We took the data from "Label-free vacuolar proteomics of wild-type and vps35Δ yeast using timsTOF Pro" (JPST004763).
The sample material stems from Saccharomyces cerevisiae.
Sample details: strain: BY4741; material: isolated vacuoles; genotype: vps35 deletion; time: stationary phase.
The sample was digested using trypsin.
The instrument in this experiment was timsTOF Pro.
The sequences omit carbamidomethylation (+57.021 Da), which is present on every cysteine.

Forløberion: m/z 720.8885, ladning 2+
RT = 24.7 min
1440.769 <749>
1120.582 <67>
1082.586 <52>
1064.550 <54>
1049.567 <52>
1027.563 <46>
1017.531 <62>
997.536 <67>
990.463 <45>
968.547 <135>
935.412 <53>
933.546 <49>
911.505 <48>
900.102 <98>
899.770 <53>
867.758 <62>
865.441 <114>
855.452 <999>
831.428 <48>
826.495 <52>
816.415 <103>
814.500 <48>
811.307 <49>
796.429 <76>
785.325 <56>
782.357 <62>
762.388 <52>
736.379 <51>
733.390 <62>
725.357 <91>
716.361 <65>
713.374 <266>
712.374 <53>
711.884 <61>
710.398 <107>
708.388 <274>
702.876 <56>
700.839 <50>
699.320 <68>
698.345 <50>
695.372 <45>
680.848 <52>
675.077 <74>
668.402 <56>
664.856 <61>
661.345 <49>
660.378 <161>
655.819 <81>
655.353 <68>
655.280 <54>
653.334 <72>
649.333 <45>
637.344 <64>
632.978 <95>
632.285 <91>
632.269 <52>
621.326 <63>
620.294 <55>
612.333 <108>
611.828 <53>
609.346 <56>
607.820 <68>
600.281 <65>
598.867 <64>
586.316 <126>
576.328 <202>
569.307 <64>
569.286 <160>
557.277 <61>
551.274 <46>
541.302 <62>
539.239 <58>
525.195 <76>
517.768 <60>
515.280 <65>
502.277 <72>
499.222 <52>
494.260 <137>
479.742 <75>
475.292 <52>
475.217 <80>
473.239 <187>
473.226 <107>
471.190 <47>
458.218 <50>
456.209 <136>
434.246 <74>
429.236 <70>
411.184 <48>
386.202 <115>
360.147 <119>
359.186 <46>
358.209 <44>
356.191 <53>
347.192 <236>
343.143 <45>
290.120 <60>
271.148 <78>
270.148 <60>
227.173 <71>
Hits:
#1 ISSANLFTLFAEK - 99%
Modified residues: none
Error: -2.5 ppm
Explained intensity: 42%
Bond coverage: 6 of 12
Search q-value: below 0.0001
Taxon: Saccharomyces cerevisiae
Residues the ladder does not order: I1-A4, T8-L9, A11-K13
Matched peaks: y3 at 347.192, y4 at 494.260, y6 at 708.388, y7 at 855.452, y8 at 968.547, y9 at 1082.586, b4 at 359.186, b5 at 473.239, b6 at 586.316, b7 at 733.390, y11-H2O++ at 611.828, y12-H2O++ at 655.353, b3-H2O at 270.148, b5-NH3 at 456.209, b6-NH3 at 569.286, b7-NH3 at 716.361, b8-H2O at 816.415, precursor-H2O++ at 711.884, precursor-NH3++ at 712.374, precursor at 1440.769, int. SANL at 386.202, int. LFTL at 475.292